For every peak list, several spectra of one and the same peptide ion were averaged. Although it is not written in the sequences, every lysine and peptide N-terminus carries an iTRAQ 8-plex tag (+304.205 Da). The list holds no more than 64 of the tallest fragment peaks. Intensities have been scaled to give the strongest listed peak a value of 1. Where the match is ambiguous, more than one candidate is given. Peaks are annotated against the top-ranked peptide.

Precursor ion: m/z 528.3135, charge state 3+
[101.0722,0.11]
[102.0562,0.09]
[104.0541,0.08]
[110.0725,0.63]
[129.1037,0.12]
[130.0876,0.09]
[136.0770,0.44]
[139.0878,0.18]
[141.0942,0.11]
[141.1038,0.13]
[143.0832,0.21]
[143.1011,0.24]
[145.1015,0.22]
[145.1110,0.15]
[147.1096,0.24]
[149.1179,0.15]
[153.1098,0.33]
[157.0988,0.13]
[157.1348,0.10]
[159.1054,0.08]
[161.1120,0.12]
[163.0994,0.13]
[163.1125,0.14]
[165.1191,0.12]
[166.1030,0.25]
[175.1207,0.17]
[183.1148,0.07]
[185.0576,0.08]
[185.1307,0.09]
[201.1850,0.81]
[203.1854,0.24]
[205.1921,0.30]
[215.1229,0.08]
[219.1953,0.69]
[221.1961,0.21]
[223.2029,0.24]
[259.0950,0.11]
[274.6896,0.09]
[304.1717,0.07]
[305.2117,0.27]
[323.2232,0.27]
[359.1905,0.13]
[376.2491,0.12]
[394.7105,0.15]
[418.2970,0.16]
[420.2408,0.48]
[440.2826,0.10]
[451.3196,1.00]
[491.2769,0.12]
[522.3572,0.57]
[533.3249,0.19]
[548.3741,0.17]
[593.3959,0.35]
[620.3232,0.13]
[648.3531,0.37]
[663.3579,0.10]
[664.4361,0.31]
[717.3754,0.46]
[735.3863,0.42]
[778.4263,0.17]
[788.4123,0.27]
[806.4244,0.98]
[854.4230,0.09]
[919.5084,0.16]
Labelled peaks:
  451.3196 y1 +K
  522.3572 y2 +A
  593.3959 y3 +A
  664.4361 y4 +A
  420.2408 b1 +D
  533.3249 b2 +L
  648.3531 b3 +D
  735.3863 b4 +S
  806.4244 b5 +A
  919.5084 b6 +I
  717.3754 b4-H2O
  788.4123 b5-H2O
  778.4263 a5
  305.2117 cleaved tag
Suggested sequence: DLDSAIAAAK
Estimated probability: 0.99
Molecular formula: C55[13C]14H119N17[15N]2O22; Calculated monoisotopic mass: 1581.9187 Da; Share of listed intensity explained: 39%; Bonds covered: 9 of 9; From protein: Pyridoxine/pyridoxal/pyridoxamine kinase (pdxK, P40191); Residues: 173-182; Taxon: Escherichia coli; Order not fixed by the main ion series: none

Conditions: The biological source of the sample is Escherichia coli. Dissociation method: HCD.